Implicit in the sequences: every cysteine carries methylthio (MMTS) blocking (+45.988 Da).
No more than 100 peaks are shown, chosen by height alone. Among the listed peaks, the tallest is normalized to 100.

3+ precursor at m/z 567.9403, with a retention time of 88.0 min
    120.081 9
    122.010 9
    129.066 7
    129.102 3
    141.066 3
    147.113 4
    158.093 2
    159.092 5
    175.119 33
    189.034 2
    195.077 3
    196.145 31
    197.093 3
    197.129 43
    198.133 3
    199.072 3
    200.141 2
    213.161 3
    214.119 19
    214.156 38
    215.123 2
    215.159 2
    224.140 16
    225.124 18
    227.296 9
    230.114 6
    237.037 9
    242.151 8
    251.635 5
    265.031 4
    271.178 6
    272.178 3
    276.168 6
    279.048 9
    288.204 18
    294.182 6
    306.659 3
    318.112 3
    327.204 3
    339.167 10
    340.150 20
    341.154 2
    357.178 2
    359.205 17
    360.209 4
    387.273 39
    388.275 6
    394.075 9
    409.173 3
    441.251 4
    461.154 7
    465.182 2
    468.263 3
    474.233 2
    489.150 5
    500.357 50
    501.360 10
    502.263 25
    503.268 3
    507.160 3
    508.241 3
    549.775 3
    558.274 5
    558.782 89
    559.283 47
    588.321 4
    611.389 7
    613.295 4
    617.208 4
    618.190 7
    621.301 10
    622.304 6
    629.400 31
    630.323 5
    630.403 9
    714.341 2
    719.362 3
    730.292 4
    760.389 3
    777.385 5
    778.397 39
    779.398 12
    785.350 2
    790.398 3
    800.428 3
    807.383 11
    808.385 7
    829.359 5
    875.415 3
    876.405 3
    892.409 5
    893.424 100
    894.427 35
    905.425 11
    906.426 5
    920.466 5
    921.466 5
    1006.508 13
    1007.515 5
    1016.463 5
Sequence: SSPWSELDGLQPETR
Match probability: 0.90
Close rivals: none in contention
PTMs: none | Chemical formula: C73H112N20O27 | Precursor error: -0.9 ppm | Explained intensity: 8% | Backbone bonds with an ion: 5 of 14 | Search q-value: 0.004 | Measured neutral mass: 1700.799 Da | Order not shown by the fragments: S1-D8, G9-L10, P12-E13
Peak identities:
y1	175.119
y2	276.168
y4	502.263
y4++	251.635
y5	630.323
y7	800.428
y1-NH3	158.093
y5-NH3	613.295
y5-H2O++	306.659
W immonium	159.092
y4 M+1	503.268

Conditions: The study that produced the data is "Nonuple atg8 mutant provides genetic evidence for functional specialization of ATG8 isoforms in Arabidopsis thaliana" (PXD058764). Sample: Arabidopsis thaliana. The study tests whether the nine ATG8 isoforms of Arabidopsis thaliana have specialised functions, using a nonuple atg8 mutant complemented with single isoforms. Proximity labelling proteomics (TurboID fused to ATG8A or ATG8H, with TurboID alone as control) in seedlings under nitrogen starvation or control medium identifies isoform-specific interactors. Digest: trypsin. Fragment spectra were generated by HCD and measured on Orbitrap Exploris 480.